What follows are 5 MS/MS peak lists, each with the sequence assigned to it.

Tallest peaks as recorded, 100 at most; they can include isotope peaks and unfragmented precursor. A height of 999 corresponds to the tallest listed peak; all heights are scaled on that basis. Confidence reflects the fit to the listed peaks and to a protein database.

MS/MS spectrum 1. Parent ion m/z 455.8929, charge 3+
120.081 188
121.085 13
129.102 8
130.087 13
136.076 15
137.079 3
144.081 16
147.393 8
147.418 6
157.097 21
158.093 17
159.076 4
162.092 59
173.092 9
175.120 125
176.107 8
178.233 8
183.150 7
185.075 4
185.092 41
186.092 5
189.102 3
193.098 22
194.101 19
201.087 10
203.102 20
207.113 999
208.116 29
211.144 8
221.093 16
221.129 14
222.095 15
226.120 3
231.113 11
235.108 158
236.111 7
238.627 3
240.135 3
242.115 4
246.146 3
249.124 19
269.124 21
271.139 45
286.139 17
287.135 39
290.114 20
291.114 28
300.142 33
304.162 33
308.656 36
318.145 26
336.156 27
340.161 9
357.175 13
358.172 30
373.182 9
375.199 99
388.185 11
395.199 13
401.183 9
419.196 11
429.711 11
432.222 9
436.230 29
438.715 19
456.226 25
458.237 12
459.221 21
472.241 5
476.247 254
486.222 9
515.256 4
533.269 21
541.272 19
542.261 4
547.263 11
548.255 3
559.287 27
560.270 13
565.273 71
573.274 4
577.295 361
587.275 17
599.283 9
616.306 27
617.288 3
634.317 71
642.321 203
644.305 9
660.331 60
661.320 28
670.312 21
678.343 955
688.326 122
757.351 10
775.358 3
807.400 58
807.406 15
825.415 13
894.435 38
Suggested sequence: KVEDDTIEFNR, 0.90
Matched intensity: 15%; Bond coverage: 6 of 10; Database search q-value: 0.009; Protein's organism: Trichoplusia ni; Precursor neutral mass: 1364.657 Da
Matched peaks: 120.081 = F immonium, 121.085 = F immonium iso1, 158.093 = y1-NH3, 175.120 = y1, 211.144 = b2-NH3, 336.156 = b6-NH3 2+, 419.196 = y3-NH3, 436.230 = y3, 438.715 = y7-H2O 2+, 472.241 = b4, 547.263 = y4-H2O, 548.255 = y4-NH3, 565.273 = y4, 587.275 = b5, 661.320 = y5-NH3, 670.312 = b6-H2O, 688.326 = b6, 894.435 = y7

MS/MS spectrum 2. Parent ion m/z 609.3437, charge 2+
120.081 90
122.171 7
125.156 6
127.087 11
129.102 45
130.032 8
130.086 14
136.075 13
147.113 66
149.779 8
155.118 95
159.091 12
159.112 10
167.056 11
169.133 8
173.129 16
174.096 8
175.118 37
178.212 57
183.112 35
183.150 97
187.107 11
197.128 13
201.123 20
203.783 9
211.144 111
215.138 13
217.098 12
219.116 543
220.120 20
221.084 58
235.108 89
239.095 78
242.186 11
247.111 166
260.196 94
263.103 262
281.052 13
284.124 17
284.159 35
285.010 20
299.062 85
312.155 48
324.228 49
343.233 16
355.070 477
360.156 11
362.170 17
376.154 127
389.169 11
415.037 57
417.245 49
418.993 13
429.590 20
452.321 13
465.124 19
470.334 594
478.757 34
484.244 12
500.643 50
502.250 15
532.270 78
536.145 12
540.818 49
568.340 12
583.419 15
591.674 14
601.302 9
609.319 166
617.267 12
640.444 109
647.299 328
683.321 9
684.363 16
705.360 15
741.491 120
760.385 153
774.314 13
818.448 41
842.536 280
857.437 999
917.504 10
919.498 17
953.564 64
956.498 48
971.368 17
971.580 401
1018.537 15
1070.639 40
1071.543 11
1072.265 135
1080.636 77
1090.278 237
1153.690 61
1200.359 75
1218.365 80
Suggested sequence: M(ox)VETTGIPLLK, 0.99
Matched intensity: 37%; Bond coverage: 9 of 10; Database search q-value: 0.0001; Protein's organism: Trichoplusia ni; Precursor neutral mass: 1216.673 Da
Matched peaks: 129.102 = y1-H2O, 130.086 = y1-NH3, 147.113 = y1, 183.112 = b2-CH4SO, 219.116 = a2, 220.120 = a2 iso1, 242.186 = y2-H2O, 247.111 = b2, 260.196 = y2, 312.155 = b3-CH4SO, 324.228 = int(IPL), 376.154 = b3, 389.169 = int(ETTG), 452.321 = y4-H2O, 470.334 = y4, 583.419 = y5, 617.267 = b6-H2O, 640.444 = y6, 741.491 = y7, 842.536 = y8, 953.564 = y9-H2O, 971.580 = y9, 1070.639 = y10

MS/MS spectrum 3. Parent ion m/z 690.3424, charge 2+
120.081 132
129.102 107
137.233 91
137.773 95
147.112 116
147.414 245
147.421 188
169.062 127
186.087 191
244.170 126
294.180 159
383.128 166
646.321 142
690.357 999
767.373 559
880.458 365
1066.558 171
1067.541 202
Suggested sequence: GQQWLMQVDFK, 0.99
Matched intensity: 42%; Bond coverage: 5 of 10; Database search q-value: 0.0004; Precursor neutral mass: 1378.670 Da
Matched peaks: 120.081 = F immonium, 129.102 = y1-H2O, 147.112 = y1, 169.062 = b2-NH3, 186.087 = b2, 294.180 = y2, 767.373 = y6, 880.458 = y7

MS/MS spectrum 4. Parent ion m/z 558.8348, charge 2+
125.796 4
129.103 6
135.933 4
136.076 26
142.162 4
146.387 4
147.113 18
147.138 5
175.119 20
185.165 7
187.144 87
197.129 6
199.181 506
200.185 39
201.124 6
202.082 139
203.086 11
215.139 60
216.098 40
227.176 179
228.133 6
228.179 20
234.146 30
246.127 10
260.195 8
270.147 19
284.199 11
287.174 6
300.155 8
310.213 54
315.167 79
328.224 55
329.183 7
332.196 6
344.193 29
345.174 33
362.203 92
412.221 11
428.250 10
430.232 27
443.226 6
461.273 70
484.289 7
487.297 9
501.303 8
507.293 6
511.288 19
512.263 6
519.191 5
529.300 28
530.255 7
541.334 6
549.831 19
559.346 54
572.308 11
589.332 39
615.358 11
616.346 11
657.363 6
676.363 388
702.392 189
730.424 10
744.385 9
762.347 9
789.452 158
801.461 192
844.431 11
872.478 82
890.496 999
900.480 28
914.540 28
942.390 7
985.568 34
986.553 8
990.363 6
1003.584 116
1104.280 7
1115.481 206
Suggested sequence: IITLSQVQSK, 0.99
Matched intensity: 74%; Bond coverage: 9 of 9; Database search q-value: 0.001; Protein's organism: Trichoplusia ni; Precursor neutral mass: 1115.655 Da
Matched peaks: 129.103 = y1-H2O, 147.113 = y1, 187.144 = int(IT-CO), 197.129 = int(IT-H2O), 199.181 = a2, 200.185 = a2 iso1, 201.124 = int(LS), 215.139 = int(IT), 216.098 = int(SQ), 227.176 = b2, 228.133 = int(QV), 228.179 = b2 iso1, 234.146 = y2, 310.213 = b3-H2O, 315.167 = int(SQV), 328.224 = b3, 329.183 = int(LSQ), 344.193 = y3-H2O, 345.174 = y3-NH3, 362.203 = y3, 428.250 = int(LSQV), 430.232 = int(TLSQ), 443.226 = int(SQVQ), 461.273 = y4, 549.831 = precursor-H2O 2+, 572.308 = y5-NH3, 589.332 = y5, 676.363 = y6, 789.452 = y7, 872.478 = y8-H2O, 890.496 = y8, 985.568 = y9-H2O, 986.553 = y9-NH3, 1003.584 = y9

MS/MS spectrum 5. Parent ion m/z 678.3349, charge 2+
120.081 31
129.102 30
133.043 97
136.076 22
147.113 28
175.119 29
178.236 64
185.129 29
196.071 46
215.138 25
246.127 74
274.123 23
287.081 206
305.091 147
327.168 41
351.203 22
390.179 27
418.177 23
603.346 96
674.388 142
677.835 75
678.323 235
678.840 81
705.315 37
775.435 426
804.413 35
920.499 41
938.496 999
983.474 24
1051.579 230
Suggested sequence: GSC(cam)IYTASEVIR, 0.99
Matched intensity: 75%; Bond coverage: 6 of 11; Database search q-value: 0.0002; Precursor neutral mass: 1354.655 Da
Matched peaks: 133.043 = C(cam) immonium, 136.076 = Y immonium, 175.119 = y1, 246.127 = int(C(cam)I-CO), 274.123 = int(C(cam)I), 287.081 = b3-H2O, 305.091 = b3, 390.179 = a4, 418.177 = b4, 603.346 = y5, 674.388 = y6, 775.435 = y7, 938.496 = y8, 1051.579 = y9

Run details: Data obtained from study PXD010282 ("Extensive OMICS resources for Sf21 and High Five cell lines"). The study's record names Spodoptera frugiperda and Trichoplusia ni. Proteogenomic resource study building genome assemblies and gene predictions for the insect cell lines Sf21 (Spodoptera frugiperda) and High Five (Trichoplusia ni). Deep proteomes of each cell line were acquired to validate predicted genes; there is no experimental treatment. The protease here was trypsin. Multiply charged fragments may be listed at their singly charged m/z, since the data were charge-deconvoluted.